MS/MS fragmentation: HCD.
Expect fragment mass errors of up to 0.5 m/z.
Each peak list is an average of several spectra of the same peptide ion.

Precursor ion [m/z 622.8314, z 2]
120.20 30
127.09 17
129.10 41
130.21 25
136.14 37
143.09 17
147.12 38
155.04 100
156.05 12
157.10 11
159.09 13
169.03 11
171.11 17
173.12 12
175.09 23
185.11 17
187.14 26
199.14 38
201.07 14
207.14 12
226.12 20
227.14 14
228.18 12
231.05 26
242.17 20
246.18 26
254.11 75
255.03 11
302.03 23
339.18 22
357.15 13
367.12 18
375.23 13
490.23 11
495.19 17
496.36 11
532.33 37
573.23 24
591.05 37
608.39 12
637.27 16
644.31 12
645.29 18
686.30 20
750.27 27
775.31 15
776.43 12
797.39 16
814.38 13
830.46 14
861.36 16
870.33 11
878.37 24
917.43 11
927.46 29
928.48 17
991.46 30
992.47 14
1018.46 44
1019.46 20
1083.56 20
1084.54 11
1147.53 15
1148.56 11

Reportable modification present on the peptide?
Yes, this peptide has oxidation on M7.

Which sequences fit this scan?
PGVLQLM(ox)DEVK
Match probability: 99%

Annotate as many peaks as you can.
147.12 → y1
246.18 → y2
375.23 → y3
490.23 → y4
637.27 → y5
750.27 → y6
878.37 → y7
991.46 → y8
1147.53 → y10
155.04 → b2
254.11 → b3
367.12 → b4
495.19 → b5
608.39 → b6
870.33 → b8
129.10 → y1-H2O
357.15 → y3-H2O
861.36 → y7-NH3
127.09 → a2
226.12 → a3
339.18 → a4
992.47 → y8 13C
1148.56 → y10 13C

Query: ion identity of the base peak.
m/z: 155.04 | Ion: b2 | Description: the first 2 residues (PG), charge 1+

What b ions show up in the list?
b2, b3, b4, b5, b6 and b8.

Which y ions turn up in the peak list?
y1, y2, y3, y4, y5, y6, y7, y8 and y10.

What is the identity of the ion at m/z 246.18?
At m/z 246.18: y2, corresponding to the last 2 residues (VK), charge 1+.